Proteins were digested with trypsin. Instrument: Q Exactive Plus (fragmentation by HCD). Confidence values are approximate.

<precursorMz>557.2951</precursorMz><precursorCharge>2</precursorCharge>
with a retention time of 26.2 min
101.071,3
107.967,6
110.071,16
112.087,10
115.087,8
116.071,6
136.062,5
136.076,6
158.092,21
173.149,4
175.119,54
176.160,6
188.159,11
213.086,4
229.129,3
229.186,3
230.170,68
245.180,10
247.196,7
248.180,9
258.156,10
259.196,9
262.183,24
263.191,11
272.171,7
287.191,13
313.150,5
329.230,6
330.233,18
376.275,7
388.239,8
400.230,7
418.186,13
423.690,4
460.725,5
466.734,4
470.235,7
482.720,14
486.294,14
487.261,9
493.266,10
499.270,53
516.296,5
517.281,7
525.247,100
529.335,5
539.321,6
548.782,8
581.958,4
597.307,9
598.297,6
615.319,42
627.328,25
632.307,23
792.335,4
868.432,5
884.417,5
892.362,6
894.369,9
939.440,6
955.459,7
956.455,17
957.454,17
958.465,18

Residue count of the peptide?
The peptide is 9 residues long.

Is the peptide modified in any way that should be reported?
Reportable modification: yes; a TMT 6/10/11-plex tag on the N-terminus.

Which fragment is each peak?
175.119,y1
487.261,y5
615.319,y6
287.191,b1
499.270,b3
627.328,b4
868.432,b7
158.092,y1-NH3
229.129,y2-NH3
470.235,y5-NH3
597.307,y6-H2O
598.297,y6-NH3
259.196,a1
548.782,precursor-NH3 2+
313.150,internal QPS
101.071,immonium Q
112.087,immonium R-NH3
230.170,whole tag

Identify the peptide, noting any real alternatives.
{"[TMT6plex]-GPDQPSGAR": 0.98}

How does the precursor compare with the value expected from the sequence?
Error -1.9 ppm vs. calculated m/z 557.2961.

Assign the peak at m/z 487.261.
m/z 487.261 is y5: the last 5 residues (PSGAR), charge 1+.

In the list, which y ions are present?
y1, y5 and y6.